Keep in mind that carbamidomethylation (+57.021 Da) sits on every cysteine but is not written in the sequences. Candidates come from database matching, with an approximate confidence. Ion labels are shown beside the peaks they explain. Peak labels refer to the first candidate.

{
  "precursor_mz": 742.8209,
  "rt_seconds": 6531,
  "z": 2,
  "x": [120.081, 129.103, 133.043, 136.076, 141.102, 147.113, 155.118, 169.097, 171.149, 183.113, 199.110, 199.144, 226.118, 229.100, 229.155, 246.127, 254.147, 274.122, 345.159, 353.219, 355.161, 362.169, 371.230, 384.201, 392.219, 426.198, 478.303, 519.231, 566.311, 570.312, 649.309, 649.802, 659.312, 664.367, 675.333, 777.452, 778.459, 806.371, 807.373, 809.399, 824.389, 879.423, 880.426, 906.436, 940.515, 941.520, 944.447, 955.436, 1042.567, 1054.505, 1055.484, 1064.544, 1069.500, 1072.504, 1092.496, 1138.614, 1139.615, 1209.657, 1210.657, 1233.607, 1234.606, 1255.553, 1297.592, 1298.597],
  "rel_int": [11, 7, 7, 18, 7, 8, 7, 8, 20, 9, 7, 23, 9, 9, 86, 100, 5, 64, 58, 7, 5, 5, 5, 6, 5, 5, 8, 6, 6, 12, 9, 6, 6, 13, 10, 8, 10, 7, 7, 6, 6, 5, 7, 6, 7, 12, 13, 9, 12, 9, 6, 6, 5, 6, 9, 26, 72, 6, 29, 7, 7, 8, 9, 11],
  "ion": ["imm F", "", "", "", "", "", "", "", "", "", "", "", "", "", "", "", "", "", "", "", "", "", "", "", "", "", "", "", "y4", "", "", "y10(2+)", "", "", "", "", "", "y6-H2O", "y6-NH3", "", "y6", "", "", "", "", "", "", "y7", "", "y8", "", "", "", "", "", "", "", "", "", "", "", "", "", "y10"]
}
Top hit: DADEVMEEPFFR
ID confidence: good
PTMs: none
Explained intensity: 8%
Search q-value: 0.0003
Observed mass: 1483.627 Da
Order not fixed by the main ion series: D1-A2, D3-E4, P9-R12

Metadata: The digestion used trypsin. The technique used to fragment the peptides was HCD.